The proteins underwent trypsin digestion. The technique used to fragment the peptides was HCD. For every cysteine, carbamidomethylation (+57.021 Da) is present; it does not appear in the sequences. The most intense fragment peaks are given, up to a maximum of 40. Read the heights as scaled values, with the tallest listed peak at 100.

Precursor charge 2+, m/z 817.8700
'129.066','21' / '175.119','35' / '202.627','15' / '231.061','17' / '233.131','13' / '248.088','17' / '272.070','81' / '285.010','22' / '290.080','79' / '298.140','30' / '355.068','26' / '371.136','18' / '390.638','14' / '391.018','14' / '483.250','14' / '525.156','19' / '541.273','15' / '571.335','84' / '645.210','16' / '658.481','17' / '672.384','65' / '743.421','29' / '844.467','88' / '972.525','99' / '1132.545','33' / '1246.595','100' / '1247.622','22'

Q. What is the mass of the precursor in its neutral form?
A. The expression (m/z − 1.00728) × 2 evaluates to 1633.725 Da.

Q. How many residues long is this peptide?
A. Peptide length = 14 residues.

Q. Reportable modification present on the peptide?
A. Modifications to report: none.

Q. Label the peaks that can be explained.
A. y11 = 1246.595; y9 = 972.525; y7 = 844.467; y4 = 571.335; b2-H2O = 272.070; b2 = 290.080; y5 = 672.384; y1 = 175.119; y6 = 743.421; internal GA = 129.066; b3-H2O = 371.136; b5-H2O = 645.210

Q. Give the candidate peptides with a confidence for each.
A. ECVNCGATATPLWR
Confidence: fairly confident, 90%